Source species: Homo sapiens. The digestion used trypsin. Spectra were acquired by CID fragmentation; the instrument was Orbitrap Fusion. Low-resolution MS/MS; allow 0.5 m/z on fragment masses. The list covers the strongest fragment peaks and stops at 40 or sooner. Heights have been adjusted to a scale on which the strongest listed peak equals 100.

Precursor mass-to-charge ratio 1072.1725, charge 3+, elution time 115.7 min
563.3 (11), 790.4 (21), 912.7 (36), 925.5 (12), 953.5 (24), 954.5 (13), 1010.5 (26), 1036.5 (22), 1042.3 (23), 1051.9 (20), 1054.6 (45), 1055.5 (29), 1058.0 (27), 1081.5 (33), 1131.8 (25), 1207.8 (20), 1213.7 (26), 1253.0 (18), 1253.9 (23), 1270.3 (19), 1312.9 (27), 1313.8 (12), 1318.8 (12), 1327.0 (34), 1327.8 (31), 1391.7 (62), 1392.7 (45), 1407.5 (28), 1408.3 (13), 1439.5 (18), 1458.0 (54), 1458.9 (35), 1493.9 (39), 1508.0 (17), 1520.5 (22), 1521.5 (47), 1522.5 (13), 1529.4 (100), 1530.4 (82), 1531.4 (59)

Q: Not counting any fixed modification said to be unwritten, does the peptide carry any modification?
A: Modified: yes (a TMT 6/10/11-plex tag on the N-terminus, carbamidomethylation on C3 and carbamidomethylation on C19).

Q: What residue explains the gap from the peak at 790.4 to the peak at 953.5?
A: gap=163.1; residue=tyrosine (Y); residue mass=163.1

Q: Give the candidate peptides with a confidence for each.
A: [+229.1629]-ATC[+57.0215]NNYTPQFQLRPSYSSC[+57.0215]FPQYR (prob. 0.99)

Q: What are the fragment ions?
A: [(563.3, "y4"), (1207.8, "y9"), (1391.7, "y11"), (1131.8, "y18 2+"), (1270.3, "y20 2+"), (1407.5, "y22 2+"), (1458.0, "y23 2+"), (790.4, "b5"), (953.5, "b6"), (1054.6, "b7"), (912.7, "b13 2+"), (1253.0, "b19 2+"), (1327.0, "b20 2+"), (1439.5, "b22 2+"), (1036.5, "b7-H2O"), (925.5, "a6"), (954.5, "b6 M+1"), (1055.5, "b7 M+1"), (1392.7, "y11 M+1")]

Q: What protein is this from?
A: Keratinocyte proline-rich protein (KPRP, Q5T749), residues 199 to 222.

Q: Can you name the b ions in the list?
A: b5, b6, b7, b13, b19, b20 and b22.

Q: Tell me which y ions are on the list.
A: y4, y9, y11, y18, y20, y22 and y23.